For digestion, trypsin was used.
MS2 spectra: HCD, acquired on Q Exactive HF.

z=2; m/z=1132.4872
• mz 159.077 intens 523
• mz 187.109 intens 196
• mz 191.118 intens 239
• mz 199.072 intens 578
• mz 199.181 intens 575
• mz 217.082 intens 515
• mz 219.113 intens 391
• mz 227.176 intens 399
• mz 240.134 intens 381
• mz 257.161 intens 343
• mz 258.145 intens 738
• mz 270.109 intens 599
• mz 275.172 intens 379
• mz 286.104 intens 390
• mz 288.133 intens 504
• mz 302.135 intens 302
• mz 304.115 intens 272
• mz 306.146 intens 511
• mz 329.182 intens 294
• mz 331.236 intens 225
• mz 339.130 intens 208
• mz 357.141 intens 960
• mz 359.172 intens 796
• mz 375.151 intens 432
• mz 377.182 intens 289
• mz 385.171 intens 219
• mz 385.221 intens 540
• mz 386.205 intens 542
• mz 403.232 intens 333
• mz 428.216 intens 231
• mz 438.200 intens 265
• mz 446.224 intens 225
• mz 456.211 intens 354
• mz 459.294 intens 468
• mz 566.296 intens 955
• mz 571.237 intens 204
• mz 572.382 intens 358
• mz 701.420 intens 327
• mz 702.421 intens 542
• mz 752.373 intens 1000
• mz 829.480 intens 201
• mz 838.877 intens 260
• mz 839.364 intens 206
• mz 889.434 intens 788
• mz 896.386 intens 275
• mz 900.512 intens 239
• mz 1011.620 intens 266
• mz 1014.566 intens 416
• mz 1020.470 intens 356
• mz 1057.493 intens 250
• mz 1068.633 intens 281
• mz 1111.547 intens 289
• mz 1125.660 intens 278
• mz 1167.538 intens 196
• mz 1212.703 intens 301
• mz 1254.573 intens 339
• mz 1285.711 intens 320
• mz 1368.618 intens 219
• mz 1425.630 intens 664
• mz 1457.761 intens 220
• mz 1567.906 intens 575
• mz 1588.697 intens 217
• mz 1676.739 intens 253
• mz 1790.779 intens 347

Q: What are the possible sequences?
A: ASESVDSYGNSFMHWYQQK (very high, 99%)

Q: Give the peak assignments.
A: 159.077 -> b2; 187.109 -> internal-SV; 199.072 -> internal-SE-H2O; 217.082 -> internal-SE; 257.161 -> y2-H2O; 258.145 -> y2-NH3; 270.109 -> b3-H2O; 275.172 -> y2; 286.104 -> internal-SES-H2O; 302.135 -> internal-SVD; 304.115 -> internal-SES; 357.141 -> b4-H2O; 375.151 -> b4; 385.221 -> y3-H2O; 386.205 -> y3-NH3; 403.232 -> y3; 456.211 -> b5-H2O; 566.296 -> y4; 571.237 -> b6-H2O; 752.373 -> y5; 889.434 -> y6; 1020.470 -> y7; 1167.538 -> y8; 1254.573 -> y9; 1368.618 -> y10; 1425.630 -> y11; 1588.697 -> y12; 1790.779 -> y14

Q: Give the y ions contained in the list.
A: y2, y3, y4, y5, y6, y7, y8, y9, y10, y11, y12 and y14.

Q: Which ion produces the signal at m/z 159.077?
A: The peak at m/z 159.077 comes from b2, that is, the first 2 residues (AS), charge 1+.

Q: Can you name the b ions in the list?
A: b2 and b4.